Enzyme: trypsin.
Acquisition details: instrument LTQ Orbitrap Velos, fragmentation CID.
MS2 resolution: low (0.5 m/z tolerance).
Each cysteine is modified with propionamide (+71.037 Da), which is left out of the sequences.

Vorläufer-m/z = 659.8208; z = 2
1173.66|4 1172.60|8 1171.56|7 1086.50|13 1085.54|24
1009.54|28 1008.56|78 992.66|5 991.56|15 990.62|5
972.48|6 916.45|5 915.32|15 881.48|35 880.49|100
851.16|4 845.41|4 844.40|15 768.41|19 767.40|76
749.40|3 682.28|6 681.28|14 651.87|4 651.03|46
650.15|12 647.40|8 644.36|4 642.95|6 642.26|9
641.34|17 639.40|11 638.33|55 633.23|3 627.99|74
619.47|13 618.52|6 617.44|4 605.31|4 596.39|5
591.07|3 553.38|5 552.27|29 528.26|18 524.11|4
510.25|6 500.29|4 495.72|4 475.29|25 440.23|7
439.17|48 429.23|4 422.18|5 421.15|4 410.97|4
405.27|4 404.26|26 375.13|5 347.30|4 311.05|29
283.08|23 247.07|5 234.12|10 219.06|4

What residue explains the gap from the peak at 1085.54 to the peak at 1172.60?
gap=87.06; residue=serine (S); residue mass=87.03

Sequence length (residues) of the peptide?
The peptide is 11 residues long.

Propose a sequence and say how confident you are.
M[Oxidation]YQLEYAGLSK, probability 99%

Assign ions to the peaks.
234.12 = y2, 283.08 = a2, 311.05 = b2, 347.30 = y3, 404.26 = y4, 405.27 = y4 M+1, 421.15 = b3-H2O, 422.18 = b3-NH3, 439.17 = b3, 440.23 = b3 M+1, 475.29 = y5, 552.27 = b4, 553.38 = b4 M+1, 638.33 = y6, 639.40 = y6 M+1, 651.03 = parent-H2O++, 681.28 = b5, 682.28 = b5 M+1, 749.40 = y7-H2O, 767.40 = y7, 768.41 = y7 M+1, 844.40 = b6, 845.41 = b6 M+1, 880.49 = y8, 881.48 = y8 M+1, 915.32 = b7, 916.45 = b7 M+1, 972.48 = b8, 990.62 = y9-H2O, 991.56 = y9-NH3, 992.66 = y9-NH3 M+1, 1008.56 = y9, 1009.54 = y9 M+1, 1085.54 = b9, 1086.50 = b9 M+1, 1171.56 = y10, 1172.60 = b10, 1173.66 = b10 M+1

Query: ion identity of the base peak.
m/z 880.49 corresponds to y8, i.e. the last 8 residues (LEYAGLSK), charge 1+.

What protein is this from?
Cell surface protein cwp84 (cwp84, Q183M1), residues 336 to 346.